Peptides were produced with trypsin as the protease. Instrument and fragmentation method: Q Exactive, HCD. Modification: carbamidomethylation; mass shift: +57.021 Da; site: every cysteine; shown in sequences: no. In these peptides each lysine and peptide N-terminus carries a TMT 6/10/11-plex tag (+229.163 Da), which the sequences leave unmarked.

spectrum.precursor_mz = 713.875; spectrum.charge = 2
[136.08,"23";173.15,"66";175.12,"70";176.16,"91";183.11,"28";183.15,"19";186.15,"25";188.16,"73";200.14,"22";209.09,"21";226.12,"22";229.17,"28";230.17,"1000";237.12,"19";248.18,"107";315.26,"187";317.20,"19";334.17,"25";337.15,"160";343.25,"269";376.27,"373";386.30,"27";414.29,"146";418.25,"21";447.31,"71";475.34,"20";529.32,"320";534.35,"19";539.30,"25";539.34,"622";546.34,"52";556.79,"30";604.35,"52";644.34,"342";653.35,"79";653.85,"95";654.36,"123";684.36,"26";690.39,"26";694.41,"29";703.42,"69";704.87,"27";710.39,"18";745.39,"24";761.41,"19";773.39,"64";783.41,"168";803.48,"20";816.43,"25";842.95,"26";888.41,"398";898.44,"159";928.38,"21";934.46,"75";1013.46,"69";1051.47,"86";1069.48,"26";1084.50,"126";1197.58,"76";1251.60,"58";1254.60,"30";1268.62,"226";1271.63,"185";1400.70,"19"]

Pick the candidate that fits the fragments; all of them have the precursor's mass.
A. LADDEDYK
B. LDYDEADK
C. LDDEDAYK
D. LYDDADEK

The answer is LADDEDYK, option A.

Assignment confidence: very high
Annotated peaks:
mz,ion
376.27,y1
539.34,y2
654.36,y3
783.41,y4
898.44,y5
1013.46,y6
1084.50,y7
343.25,b1
414.29,b2
529.32,b3
644.34,b4
773.39,b5
888.41,b6
1051.47,b7
315.26,a1
386.30,a2
745.39,a5
704.87,parent-H2O²⁺
136.08,Imm-Y
230.17,cleaved tag